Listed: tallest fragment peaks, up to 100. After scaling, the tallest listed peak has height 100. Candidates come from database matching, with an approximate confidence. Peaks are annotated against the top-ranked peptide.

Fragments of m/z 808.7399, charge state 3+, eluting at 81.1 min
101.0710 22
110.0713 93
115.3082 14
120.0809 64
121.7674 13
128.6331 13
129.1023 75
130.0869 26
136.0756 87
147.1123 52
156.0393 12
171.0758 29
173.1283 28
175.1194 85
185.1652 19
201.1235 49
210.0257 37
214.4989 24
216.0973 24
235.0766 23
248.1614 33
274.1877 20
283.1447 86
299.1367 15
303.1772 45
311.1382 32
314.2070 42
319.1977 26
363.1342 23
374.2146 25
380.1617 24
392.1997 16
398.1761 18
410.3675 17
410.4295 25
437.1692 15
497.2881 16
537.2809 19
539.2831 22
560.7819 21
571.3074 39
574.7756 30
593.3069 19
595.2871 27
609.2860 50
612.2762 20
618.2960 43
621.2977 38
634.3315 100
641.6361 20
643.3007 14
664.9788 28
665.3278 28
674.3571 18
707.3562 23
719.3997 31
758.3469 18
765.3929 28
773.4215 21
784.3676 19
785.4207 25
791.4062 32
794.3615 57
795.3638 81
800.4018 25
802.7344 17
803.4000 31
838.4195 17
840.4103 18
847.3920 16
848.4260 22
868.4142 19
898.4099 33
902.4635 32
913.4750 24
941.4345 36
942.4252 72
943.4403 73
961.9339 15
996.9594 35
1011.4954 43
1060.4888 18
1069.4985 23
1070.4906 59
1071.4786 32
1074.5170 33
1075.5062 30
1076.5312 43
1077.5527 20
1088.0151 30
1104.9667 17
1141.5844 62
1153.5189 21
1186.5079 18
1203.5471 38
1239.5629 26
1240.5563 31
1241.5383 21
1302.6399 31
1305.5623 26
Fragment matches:
101.0710,Q immonium
110.0713,H immonium
129.1023,y1-H2O
130.0869,y1-NH3
136.0756,Y immonium
147.1123,y1
248.1614,y2
319.1977,y3
574.7756,b10 2+
593.3069,a6
609.2860,b11-H2O 2+
618.2960,b11 2+
621.2977,b6
707.3562,y13 2+
719.3997,y7
784.3676,b7
802.7344,parent-H2O 3+
898.4099,b8
902.4635,y16 2+
913.4750,y9
996.9594,b18 2+
1011.4954,b9
1076.5312,y10
Peptide call: [Gln->pyro-Glu]-QAISTHYNLHSLYGHSEAIATK 0.99
PTMs: cyclisation to pyroglutamate on the N-terminus | Molecular formula: C108H162N30O34 | Theoretical neutral mass: 2423.1870 Da | Bond coverage: 13 of 21 | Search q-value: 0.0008 | From protein: P-type domain-containing protein (DPMN_025947, A0A9D4LRZ4) | Measured neutral mass: 2423.198 Da | Residues whose order the peaks leave open: Q1-H6, G14-H15, S16-A18
Likely also present: FYSM[Oxidation]QFC[Carbamidomethyl]PYAQR [z=2] - y1 175.1194, y2 303.1772, b2 311.1382, y3 374.2146, y4 537.2809, y5 634.3315, y6 794.3615, y7 941.4345

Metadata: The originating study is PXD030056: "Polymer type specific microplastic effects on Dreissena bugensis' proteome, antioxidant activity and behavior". Species of origin: Dreissena rostriformis bugensis. Digestive gland lysed in urea/thiourea/CHAPS buffer, sonicated, reduced, alkylated and trypsin-digested in solution; nano-LC on PepMap C18 (50 cm) with 170 min gradient; Q Exactive HF-X data-dependent acquisition, top 15. Sample details: material: digestive gland. Protease used: trypsin. Measured on Q Exactive HF-X.